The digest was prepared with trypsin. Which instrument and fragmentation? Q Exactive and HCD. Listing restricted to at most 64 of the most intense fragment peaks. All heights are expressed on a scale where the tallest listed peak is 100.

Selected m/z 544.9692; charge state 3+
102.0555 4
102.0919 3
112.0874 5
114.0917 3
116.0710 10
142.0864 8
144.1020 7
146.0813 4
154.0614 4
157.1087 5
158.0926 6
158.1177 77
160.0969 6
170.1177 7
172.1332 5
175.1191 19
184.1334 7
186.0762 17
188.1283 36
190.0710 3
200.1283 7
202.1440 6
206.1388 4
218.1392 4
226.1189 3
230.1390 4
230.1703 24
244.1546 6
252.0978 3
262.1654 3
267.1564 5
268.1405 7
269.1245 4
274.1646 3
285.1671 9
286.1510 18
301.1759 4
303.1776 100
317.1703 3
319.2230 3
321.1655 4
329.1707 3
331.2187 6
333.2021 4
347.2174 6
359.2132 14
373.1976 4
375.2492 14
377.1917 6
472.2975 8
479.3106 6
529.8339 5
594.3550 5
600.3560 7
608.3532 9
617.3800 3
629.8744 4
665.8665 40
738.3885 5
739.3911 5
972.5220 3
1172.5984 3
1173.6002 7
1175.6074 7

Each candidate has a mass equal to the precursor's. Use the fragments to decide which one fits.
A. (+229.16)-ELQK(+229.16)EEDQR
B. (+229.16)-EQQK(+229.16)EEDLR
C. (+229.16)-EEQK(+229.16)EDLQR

The answer is A. b and y ion matches: 8 for A, 2 for B and 4 for C.

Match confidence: confident
Assigned peaks:
102.0555 → immonium E
112.0874 → immonium R-17
157.1087 → y1-18
158.0926 → y1-17
175.1191 → y1
230.1703 → intact tag
285.1671 → y2-18
286.1510 → y2-17
303.1776 → y2
331.2187 → a1
359.2132 → b1
472.2975 → b2
479.3106 → b4^2
600.3560 → b3
608.3532 → b6^2
665.8665 → b7^2